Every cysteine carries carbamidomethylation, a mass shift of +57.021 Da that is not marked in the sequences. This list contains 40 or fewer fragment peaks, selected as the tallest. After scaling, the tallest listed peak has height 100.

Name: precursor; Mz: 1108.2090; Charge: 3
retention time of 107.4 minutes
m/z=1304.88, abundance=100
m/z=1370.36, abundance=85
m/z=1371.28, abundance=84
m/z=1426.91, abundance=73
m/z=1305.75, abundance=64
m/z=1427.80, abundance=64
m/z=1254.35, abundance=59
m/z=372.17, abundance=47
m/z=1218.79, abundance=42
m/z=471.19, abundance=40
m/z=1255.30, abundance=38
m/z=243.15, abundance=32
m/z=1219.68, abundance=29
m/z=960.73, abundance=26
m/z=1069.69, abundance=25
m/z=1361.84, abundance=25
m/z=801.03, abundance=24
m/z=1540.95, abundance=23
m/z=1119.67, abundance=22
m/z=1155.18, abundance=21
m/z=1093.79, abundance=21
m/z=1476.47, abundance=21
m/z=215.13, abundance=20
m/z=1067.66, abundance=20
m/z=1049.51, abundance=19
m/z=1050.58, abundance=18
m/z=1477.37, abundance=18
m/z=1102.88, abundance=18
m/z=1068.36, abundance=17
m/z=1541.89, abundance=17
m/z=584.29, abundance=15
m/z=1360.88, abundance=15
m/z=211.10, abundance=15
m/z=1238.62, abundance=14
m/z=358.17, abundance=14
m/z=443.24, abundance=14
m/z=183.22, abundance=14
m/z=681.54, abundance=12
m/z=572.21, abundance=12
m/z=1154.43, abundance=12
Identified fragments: 572.21 (y4) | 1069.69 (y17++) | 1154.43 (y19++) | 1218.79 (y20++) | 1254.35 (y21++) | 1304.88 (y22++) | 1370.36 (y23++) | 1426.91 (y24++) | 1476.47 (y25++) | 1540.95 (y26++) | 243.15 (b2) | 372.17 (b3) | 471.19 (b4) | 584.29 (b5) | 358.17 (b6++) | 215.13 (a2) | 443.24 (a4) | 1068.36 (b19++ or b10-H2O)
Candidate: IEEVLMTAQAVEEERSSTMQYVILMYMK, fairly confident, 90%
Formula: C144H236N34O47S4
Share of listed intensity explained: 52%
Cleavages seen: 10 of 27
From protein: Rho guanine nucleotide exchange factor 12 (Arhgef12, Q8R4H2)
Residues: 526-553
Organism: Mus musculus
Neutral mass: 3321.605 Da
Residues whose order the peaks leave open: I1-E2, A10-V11, E12-L24, M25-K28

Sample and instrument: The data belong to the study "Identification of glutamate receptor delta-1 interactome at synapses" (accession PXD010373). The sample under study is from Mus musculus. Experimental condition: strain: Swiss; material: brain synaptic membrane fraction; time: postnatal day 15; extract: immunoprecipitation, on-bead tryptic digest. The protease here was trypsin. Mass spectrometer Orbitrap Fusion Lumos, fragmentation HCD. MS2 resolution: low (0.5 m/z tolerance).